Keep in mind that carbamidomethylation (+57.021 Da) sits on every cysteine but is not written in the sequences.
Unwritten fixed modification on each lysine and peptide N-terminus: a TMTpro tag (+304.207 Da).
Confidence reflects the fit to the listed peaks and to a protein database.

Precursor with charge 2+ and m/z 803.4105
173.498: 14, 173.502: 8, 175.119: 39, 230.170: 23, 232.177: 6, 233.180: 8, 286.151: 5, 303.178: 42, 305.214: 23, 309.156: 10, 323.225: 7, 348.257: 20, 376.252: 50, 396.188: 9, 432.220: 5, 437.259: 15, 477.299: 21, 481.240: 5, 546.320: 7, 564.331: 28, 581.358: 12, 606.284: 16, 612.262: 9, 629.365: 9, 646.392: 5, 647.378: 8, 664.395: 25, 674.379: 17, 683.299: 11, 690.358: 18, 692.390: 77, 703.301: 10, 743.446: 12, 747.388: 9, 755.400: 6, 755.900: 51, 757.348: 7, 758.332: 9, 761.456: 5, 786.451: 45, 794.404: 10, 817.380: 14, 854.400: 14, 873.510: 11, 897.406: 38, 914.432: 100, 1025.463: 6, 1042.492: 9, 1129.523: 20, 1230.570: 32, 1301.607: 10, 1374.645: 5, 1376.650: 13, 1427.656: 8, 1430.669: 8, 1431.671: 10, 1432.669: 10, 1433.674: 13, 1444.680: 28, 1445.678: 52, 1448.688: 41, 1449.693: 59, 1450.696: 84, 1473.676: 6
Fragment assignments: y1 +R = 175.119 | y3 +AG = 303.178 | y4 +E = 432.220 | y6 +SS = 606.284 | y8 +PN = 817.380 | y9 +P = 914.432 | y10 +Q = 1042.492 | y11 +S = 1129.523 | y12 +T = 1230.570 | b1 +A = 376.252 | b2 +T = 477.299 | b3 +S = 564.331 | b4 +Q = 692.390 | y3-NH3 = 286.151 | y7-NH3 = 703.301 | y9-NH3 = 897.406 | y10-NH3 = 1025.463 | b3-H2O = 546.320 | b4-H2O = 674.379 | a1 = 348.257 | a4 = 664.395 | parent-H2O^2+ = 794.404 | int. PPN = 309.156 | int. PPNS = 396.188 | int. PPNSSE = 612.262 | tag ion = 305.214
Ranked matches:
1) ATSQPPNSSEAGR	0.99
Elemental formula: C59[13C]7H109N19[15N]2O25
Monoisotopic mass: 1604.8079 Da
Mass error: -0.9 ppm
Explained intensity: 49%
Precursor neutral mass: 1604.806 Da
Residues the ladder does not order: P6-N7, A11-G12

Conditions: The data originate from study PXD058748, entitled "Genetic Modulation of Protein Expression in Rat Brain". Sample from Rattus norvegicus. Recorded for this sample: material: whole brain. Enzymatic digestion was performed using trypsin. How were the spectra acquired? On Orbitrap Fusion, using HCD.